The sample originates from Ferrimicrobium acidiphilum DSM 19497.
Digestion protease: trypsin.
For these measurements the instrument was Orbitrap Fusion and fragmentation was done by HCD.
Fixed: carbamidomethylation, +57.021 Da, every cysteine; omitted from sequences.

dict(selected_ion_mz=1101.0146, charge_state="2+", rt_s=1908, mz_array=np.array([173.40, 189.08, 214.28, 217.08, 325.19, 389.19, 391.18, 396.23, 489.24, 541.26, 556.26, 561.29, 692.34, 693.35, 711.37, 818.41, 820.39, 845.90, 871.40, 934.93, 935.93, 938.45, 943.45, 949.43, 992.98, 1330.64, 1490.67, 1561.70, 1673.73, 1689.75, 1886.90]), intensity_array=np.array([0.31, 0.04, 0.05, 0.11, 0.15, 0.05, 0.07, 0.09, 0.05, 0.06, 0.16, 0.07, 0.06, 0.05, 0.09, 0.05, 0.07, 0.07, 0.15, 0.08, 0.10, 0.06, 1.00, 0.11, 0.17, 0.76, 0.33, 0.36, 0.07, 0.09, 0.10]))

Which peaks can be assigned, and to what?
391.18 = y3+ +DEK; 561.29 = y5+ +GL; 692.34 = y6+ +M; 820.39 = y7+ +Q; 949.43 = y8+ +E; 1330.64 = y12+; 1490.67 = y13+ +C; 1561.70 = y14+ +A; 1689.75 = y15+ +Q; 943.45 = y17++ +PV; 992.98 = y18++ +V; 217.08 = b2+ +SE; 711.37 = b7+; 871.40 = b8+ +C; 934.93 = y17-NH3++; 693.35 = b7-H2O+; 325.19 = int. PVQ; 396.23 = int. PVQA; 556.26 = int. PVQAC

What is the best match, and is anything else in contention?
{"SEVPVQACPANVEQMGLDEK": 0.99}

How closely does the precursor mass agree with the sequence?
+0.3 ppm, based on a calculated m/z of 1101.0143.

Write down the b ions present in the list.
b2, b7 and b8.

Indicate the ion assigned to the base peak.
m/z 943.45 is due to y17++, that is, the last 17 residues (PVQACPANVEQMGLDEK), charge 2+.

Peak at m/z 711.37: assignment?
That peak, m/z 711.37, is b7+: the first 7 residues (SEVPVQA), charge 1+.